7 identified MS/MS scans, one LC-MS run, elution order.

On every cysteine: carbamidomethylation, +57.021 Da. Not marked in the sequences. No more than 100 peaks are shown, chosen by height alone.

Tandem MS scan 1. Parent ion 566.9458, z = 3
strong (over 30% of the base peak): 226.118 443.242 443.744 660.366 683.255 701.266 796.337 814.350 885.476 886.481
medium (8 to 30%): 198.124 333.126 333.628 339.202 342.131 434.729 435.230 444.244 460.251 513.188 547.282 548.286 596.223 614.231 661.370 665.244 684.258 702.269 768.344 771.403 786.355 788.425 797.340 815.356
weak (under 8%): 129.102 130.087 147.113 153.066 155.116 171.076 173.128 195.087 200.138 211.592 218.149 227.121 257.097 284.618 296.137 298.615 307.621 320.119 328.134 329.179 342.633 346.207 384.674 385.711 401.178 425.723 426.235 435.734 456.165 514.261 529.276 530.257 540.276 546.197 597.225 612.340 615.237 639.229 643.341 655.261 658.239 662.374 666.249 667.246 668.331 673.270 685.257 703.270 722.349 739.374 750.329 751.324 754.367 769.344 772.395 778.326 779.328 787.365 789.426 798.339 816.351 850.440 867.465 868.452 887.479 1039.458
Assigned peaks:
* 129.102 = y1-H2O
* 130.087 = y1-NH3
* 147.113 = y1
* 195.087 = b2
* 198.124 = int(PQ-CO)
* 200.138 = y2-H2O
* 218.149 = y2
* 226.118 = int(PQ)
* 227.121 = int(PQ) 13C
* 257.097 = b5++
* 296.137 = b3
* 298.615 = b6-H2O++
* 307.621 = b6++
* 329.179 = y3-NH3
* 339.202 = int(IPQ)
* 342.131 = b7-H2O++
* 342.633 = b7-H2O++ 13C
* 346.207 = y3
* 385.711 = y7-H2O++
* 401.178 = int(SNQA)
* 426.235 = int(SIPQ)
* 434.729 = y8-NH3++
* 435.230 = y8-NH3++ 13C
* 435.734 = y8-NH3++ 13C2
* 443.242 = y8++
* 443.744 = y8++ 13C
* 444.244 = y8++ 13C2
* 456.165 = b4
* 460.251 = y4
* 513.188 = b5
* 529.276 = y5-H2O
* 530.257 = y5-NH3
* 540.276 = int(PQLSN)
* 547.282 = y5
* 548.286 = y5 13C
* 596.223 = b6-H2O
* 597.225 = b6-H2O 13C
* 614.231 = b6
* 615.237 = b6 13C
* 643.341 = y6-NH3
* 660.366 = y6
* 661.370 = y6 13C
* 662.374 = y6 13C2
* 668.331 = int(PQLSNQ)
* 673.270 = a7
* 683.255 = b7-H2O
* 684.258 = b7-H2O 13C
* 685.257 = b7-H2O 13C2
* 701.266 = b7
* 702.269 = b7 13C
* 703.270 = b7 13C2
* 768.344 = b15-NH3++
* 771.403 = y7-NH3
* 786.355 = a8
* 787.365 = a8 13C
* 788.425 = y7
* 789.426 = y7 13C
* 796.337 = b8-H2O
* 797.340 = b8-H2O 13C
* 798.339 = b8-H2O 13C2
* 814.350 = b8
* 815.356 = b8 13C
* 867.465 = y8-H2O
* 868.452 = y8-NH3
* 885.476 = y8
* 886.481 = y8 13C
* 887.479 = y8 13C2
* 1039.458 = b10
Candidates, best first:
* HGTCGTSIPQLSNQAK (prob. 0.99)
Mass error: +0.0 ppm
Bonds covered: 14 of 15
Residues whose order the peaks leave open: H1-G2

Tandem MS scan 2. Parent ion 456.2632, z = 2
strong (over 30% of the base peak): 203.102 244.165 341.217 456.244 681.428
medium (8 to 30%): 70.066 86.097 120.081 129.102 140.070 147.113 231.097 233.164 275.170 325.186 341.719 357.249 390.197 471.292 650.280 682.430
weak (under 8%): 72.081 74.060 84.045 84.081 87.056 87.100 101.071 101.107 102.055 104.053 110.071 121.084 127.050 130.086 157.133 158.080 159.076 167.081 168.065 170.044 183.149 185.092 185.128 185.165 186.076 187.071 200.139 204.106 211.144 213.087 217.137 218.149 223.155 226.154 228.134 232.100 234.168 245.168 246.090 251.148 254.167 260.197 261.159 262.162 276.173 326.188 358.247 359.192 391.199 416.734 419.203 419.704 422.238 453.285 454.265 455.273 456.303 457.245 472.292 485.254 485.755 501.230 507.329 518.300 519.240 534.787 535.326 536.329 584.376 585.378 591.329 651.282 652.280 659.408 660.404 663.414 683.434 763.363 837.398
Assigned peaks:
* 70.066 = imm(P)
* 74.060 = a1
* 84.045 = imm(E-H2O)
* 84.081 = imm(K-NH3)
* 86.097 = imm(L/I)
* 87.056 = imm(N)
* 87.100 = imm(L/I) 13C
* 101.107 = imm(K)
* 102.055 = imm(E)
* 129.102 = y1-H2O
* 130.086 = y1-NH3
* 147.113 = y1
* 183.149 = int(PL-CO)
* 200.139 = int(LN-CO)
* 203.102 = a2
* 204.106 = a2 13C
* 211.144 = int(PL)
* 213.087 = b2-H2O
* 228.134 = int(LN)
* 231.097 = b2
* 232.100 = b2 13C
* 260.197 = y2
* 325.186 = int(PLN)
* 326.188 = int(PLN) 13C
* 341.217 = y6++
* 341.719 = y6++ 13C
* 357.249 = y3
* 422.238 = int(PLNP)
* 453.285 = y4-H2O
* 454.265 = y4-NH3
* 471.292 = y4
* 472.292 = y4 13C
* 535.326 = int(PLNPI)
* 536.329 = int(PLNPI) 13C
* 584.376 = y5
* 585.378 = y5 13C
* 681.428 = y6
* 682.430 = y6 13C
* 683.434 = y6 13C2
Candidates, best first:
* TEPLNPIK (prob. 0.95)
* TEPLNIPK (prob. 0.05)
The order of two neighbouring residues is in doubt.
Mass error: -0.6 ppm
Bonds covered: 6 of 7
Residues whose order the peaks leave open: T1-E2

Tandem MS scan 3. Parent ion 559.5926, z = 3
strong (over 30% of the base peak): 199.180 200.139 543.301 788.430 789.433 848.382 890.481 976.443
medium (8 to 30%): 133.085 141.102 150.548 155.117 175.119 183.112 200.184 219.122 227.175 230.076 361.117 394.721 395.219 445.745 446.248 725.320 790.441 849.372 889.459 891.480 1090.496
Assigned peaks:
* 175.119 = y1
* 200.139 = a2
* 361.117 = int(NDM)
* 725.320 = y11++
* 848.382 = y6
* 976.443 = y7
Candidates, best first:
* NINDMLQYQNHMR (prob. 0.90)
Mass error: +0.0 ppm
Bonds covered: 4 of 12
Residues whose order the peaks leave open: N1-I2, N3-L6, Y8-M12

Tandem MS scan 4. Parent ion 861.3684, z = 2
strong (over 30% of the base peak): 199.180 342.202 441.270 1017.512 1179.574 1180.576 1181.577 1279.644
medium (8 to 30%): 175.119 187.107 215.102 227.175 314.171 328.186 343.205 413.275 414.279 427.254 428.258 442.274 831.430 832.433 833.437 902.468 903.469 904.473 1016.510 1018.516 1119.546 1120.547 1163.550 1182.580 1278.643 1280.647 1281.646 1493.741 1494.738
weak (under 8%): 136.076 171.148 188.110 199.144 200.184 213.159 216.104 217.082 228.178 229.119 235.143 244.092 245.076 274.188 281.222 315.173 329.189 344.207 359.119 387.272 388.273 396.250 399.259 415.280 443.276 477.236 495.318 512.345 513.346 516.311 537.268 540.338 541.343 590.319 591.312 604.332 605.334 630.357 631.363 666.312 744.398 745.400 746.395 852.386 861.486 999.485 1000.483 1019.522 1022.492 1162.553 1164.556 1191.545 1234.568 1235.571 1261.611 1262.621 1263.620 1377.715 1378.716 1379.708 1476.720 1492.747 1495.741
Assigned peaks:
* 217.082 = a2
* 245.076 = b2
* 359.119 = b3
* 537.268 = y4
* 666.312 = y5
* 852.386 = y6
* 1022.492 = y8
* 1119.546 = y9
* 1120.547 = y9 13C
* 1234.568 = y10
* 1235.571 = y10 13C
Candidates, best first:
* DENEDPGLWEENFK (prob. 0.90)
Mass error: +0.3 ppm
Bonds covered: 8 of 13
Residues whose order the peaks leave open: D1-E2, G7-L8, E11-K14

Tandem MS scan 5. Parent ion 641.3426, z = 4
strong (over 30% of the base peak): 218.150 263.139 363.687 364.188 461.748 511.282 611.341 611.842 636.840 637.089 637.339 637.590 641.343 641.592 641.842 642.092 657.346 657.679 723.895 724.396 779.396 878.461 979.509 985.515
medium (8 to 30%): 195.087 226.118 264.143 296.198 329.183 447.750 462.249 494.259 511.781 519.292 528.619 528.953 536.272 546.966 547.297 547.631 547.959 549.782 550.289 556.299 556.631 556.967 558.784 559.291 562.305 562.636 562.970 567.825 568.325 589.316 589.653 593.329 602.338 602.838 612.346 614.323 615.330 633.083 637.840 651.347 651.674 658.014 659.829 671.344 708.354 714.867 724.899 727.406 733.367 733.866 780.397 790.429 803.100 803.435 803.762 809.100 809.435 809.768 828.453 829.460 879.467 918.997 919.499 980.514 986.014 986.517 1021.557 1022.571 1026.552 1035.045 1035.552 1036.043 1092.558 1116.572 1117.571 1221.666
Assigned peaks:
* 195.087 = b2
* 218.150 = y2
* 226.118 = int(PQ)
* 296.198 = int(PVV)
* 329.183 = y3-H2O
* 363.687 = b6++
* 364.188 = b6++ 13C
* 461.748 = b8++
* 462.249 = b8++ 13C
* 494.259 = y4
* 511.282 = b9++
* 511.781 = b9++ 13C
* 528.619 = b14+++
* 528.953 = b14+++ 13C
* 547.631 = y15+++
* 549.782 = y10-H2O++
* 550.289 = y10-H2O++ 13C
* 558.784 = y10++
* 559.291 = y10++ 13C
* 562.305 = b15+++
* 562.636 = b15+++ 13C
* 562.970 = b15+++ 13C2
* 567.825 = b10++
* 568.325 = b10++ 13C
* 593.329 = y5
* 602.338 = b11-H2O++
* 602.838 = b11-H2O++ 13C
* 611.341 = b5
* 612.346 = b5 13C
* 636.840 = p-H2O++++
* 637.089 = p-NH3++++
* 637.339 = p-NH3++++ 13C
* 637.590 = p-NH3++++ 13C2
* 637.840 = p-NH3++++ 13C3
* 641.343 = p++++
* 641.592 = p++++ 13C
* 641.842 = p++++ 13C2
* 642.092 = p++++ 13C3
* 651.347 = y18+++
* 657.346 = b18+++
* 657.679 = b18+++ 13C
* 658.014 = b18+++ 13C2
* 671.344 = y12++
* 708.354 = y6
* 723.895 = b13++
* 724.396 = b13++ 13C
* 724.899 = b13++ 13C2
* 779.396 = y7
* 780.397 = y7 13C
* 809.100 = y22+++
* 809.435 = y22+++ 13C
* 809.768 = y22+++ 13C2
* 878.461 = y8
* 879.467 = y8 13C
* 918.997 = y17++
* 919.499 = y17++ 13C
* 979.509 = y9
* 980.514 = y9 13C
* 985.515 = b18++
* 986.014 = b18++ 13C
* 986.517 = b18++ 13C2
* 1021.557 = b9
* 1035.045 = b19++
* 1035.552 = b19++ 13C
* 1116.572 = y10
* 1117.571 = y10 13C
* 1221.666 = b11
Candidates, best first:
* HGFIRDPVVLSPQHTVADVFEAK (prob. 0.99)
Mass error: +0.9 ppm
Bonds covered: 16 of 22
Residues whose order the peaks leave open: F3-R5, P7-V8, P12-Q13, F20-E21, A22-K23

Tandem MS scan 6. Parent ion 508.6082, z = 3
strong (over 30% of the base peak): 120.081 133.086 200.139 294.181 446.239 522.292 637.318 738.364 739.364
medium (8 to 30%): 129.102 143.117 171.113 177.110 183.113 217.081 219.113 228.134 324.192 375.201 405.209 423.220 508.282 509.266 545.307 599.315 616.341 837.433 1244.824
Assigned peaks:
* 120.081 = imm(F)
* 129.102 = y1-H2O
* 143.117 = int(AV-CO)
* 171.113 = int(AV)
* 200.139 = a2
* 217.081 = int(TD)
* 219.113 = int(FA)
* 228.134 = b2
* 294.181 = y2
* 375.201 = b3
* 405.209 = y3-H2O
* 423.220 = y3
* 446.239 = b4
* 522.292 = y4
* 545.307 = b5
* 599.315 = b6-NH3
* 616.341 = b6
* 637.318 = y5
* 738.364 = y6
* 739.364 = y6 13C
* 837.433 = y7
Candidates, best first:
* NLFAVAAVTDVEFK (prob. 0.99)
Mass error: -0.2 ppm
Bonds covered: 11 of 13
Residues whose order the peaks leave open: N1-L2, F13-K14

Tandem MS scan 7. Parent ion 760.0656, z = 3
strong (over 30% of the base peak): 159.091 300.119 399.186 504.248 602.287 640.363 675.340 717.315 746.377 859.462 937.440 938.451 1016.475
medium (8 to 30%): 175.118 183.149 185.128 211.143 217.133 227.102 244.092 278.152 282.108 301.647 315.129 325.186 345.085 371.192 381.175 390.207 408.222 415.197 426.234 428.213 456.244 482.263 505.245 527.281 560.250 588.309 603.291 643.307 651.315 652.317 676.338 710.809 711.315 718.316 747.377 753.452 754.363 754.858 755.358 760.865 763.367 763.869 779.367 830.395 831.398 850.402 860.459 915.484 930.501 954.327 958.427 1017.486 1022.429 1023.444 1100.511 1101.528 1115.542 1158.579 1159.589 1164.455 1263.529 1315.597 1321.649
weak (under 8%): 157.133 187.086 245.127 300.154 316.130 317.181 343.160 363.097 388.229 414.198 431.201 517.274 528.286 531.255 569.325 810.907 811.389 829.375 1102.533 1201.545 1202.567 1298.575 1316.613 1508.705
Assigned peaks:
* 157.133 = a2
* 185.128 = b2
* 278.152 = y2
* 300.154 = b3
* 315.129 = int(ADQ)
* 325.186 = int(PLN)
* 343.160 = int(DQV)
* 414.198 = int(ADQV)
* 426.234 = int(PLNT)
* 428.213 = b4
* 456.244 = int(DQVL)
* 504.248 = y4
* 527.281 = b5
* 528.286 = b5 13C
* 640.363 = b6
* 651.315 = y5
* 652.317 = y5 13C
* 753.452 = b7
* 754.363 = y13-H2O++
* 754.858 = y13-NH3++
* 755.358 = y13-NH3++ 13C
* 763.367 = y13++
* 763.869 = y13++ 13C
* 779.367 = y6
* 810.907 = y14-H2O++
* 811.389 = y14-NH3++
* 850.402 = y7
* 937.440 = y8
* 938.451 = y8 13C
* 1100.511 = y9
* 1201.545 = y10
* 1298.575 = y11-NH3
* 1315.597 = y11
* 1508.705 = y13-NH3
Candidates, best first:
* LADQVLLPLNTYSAQFPEMK (prob. 0.99)
Mass error: +1.5 ppm
Bonds covered: 15 of 19
Residues whose order the peaks leave open: L1-A2, P8-L9, P17-E18, M19-K20
Probably mixed in: DSCFQDSGGPLVWLDPDTNR, 3+, precursor 760.34. Ions: y1 175.118, b3 363.097, y3 390.207, y5 602.287, y6 717.315, y7 830.395, b9 954.327, y8 1016.475, y9 1115.542, b11 1164.455, b12 1263.529

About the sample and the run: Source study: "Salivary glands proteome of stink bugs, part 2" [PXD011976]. Sample species: Nezara viridula. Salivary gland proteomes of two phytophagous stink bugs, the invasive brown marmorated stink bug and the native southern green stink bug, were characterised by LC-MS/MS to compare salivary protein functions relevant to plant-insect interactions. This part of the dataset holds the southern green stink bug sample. Experimental condition: material: salivary glands; sex and stage: mature female; extract: soluble protein extract, trypsin digest. Protease: trypsin. Acquisition instrument: Q Exactive Plus.